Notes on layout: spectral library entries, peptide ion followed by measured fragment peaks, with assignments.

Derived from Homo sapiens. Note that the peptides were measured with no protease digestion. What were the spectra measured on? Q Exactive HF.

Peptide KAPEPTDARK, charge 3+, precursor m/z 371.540
111.044 4
129.055 8
129.103 40 y1-H2O
136.076 3
140.119 3
141.103 4 internal AP-CO
147.066 4
155.118 6
169.098 6 internal AP
171.113 3 internal PT-CO
178.151 4
183.113 6 b2-NH3
186.124 5
199.011 17
199.108 25 internal PT
200.140 5 b2
203.103 4
217.022 63
227.103 29 internal PE
241.130 4
246.157 14
251.005 3
275.126 3
292.998 29
297.193 5 b3
298.141 6 internal APE
311.009 11
355.238 3
359.495 3
361.184 11 b7-H2O(2+)
363.251 4
374.252 51 y3
381.215 5
398.241 3 a4
409.209 17 b4-NH3
426.236 27 b4
462.232 5
472.253 3 y4-NH3
489.279 46 y4
541.274 5 internal PTDAR
559.285 11
561.304 4
572.317 4 y5-H2O
574.311 14
578.331 4
590.327 35 y5
600.312 8
669.370 24 y6-H2O
687.380 100 y6
780.402 5
798.413 23 y7-H2O
816.423 9 y7
859.444 5
877.455 8
895.465 6 y8-H2O
913.476 12 y8
922.492 3
951.561 4
966.502 6 b9
968.588 9
983.577 7
984.512 4 y9
1014.593 4
1077.571 7
P(correct): 99%

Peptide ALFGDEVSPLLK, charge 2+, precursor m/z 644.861
110.072 1
120.081 26 imm. F
129.103 6 y1-H2O
131.071 2
136.076 1
147.102 3
147.113 3 y1
149.081 1
157.134 25 a2
177.103 2 internal FG-CO
178.152 3
185.118 1
185.129 17 b2
187.097 1
203.129 1
205.098 4 internal FG
213.067 1
233.166 2 internal LF-CO
243.135 2
245.078 2 internal DE
254.151 2
259.166 1
260.198 3 y2
261.161 1 internal LF
287.176 2
320.125 7 internal FGD
332.198 3 b3
367.126 4
389.220 2 b4
421.173 1
449.168 4 internal FGDE
470.335 16 y4
520.242 2
539.357 1 y5-H2O
547.334 2
548.237 2
557.368 22 y5
635.270 2
656.437 17 y6
767.469 2 y7-H2O
785.480 16 y7
811.423 2
845.408 2
900.507 27 y8
939.518 3 y9-H2O
957.528 87 y9
1086.585 6 y10-H2O
1104.596 100 y10
1218.679 2
1227.667 2
1270.709 2
P(correct): 99%

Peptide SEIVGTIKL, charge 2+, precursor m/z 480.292
102.055 3 imm. E
126.055 4
129.103 50
132.102 5 y1
154.050 6
155.082 3
161.093 3
171.077 8
173.093 17
173.129 6
178.151 7
185.165 12 internal IV-CO
189.088 57 a2
201.088 23
201.124 3
213.161 6 internal IV
215.140 5 internal TI
217.083 97 b2
226.156 3
240.135 3 internal VGT-H2O
242.187 10 y2-H2O
243.171 3 y2-NH3
254.151 5
258.146 5 internal VGT
260.198 33 y2
302.172 3 a3
325.224 4 internal TIK-H2O
330.167 42 b3
343.235 6 internal TIK
345.178 3
353.219 13
371.230 14 internal IVGT
373.282 6 y3
400.257 3 internal GTIK
429.236 4 b4
430.304 3
440.252 2
456.319 4 y4-H2O
458.263 12
466.304 7
474.330 5 y4
484.314 4
487.252 4
499.325 5
513.341 13 y5-H2O
515.284 2
531.352 79 y5
545.331 10
569.295 8 b6-H2O
571.347 10
612.410 11 y6-H2O
628.369 5
630.421 99 y6
646.379 38
682.380 3 b7-H2O
725.494 6 y7-H2O
743.505 100 y7
759.427 3
759.464 27
799.460 6
854.538 5 y8-H2O
870.495 4
872.549 3 y8
947.528 3
P(correct): 99%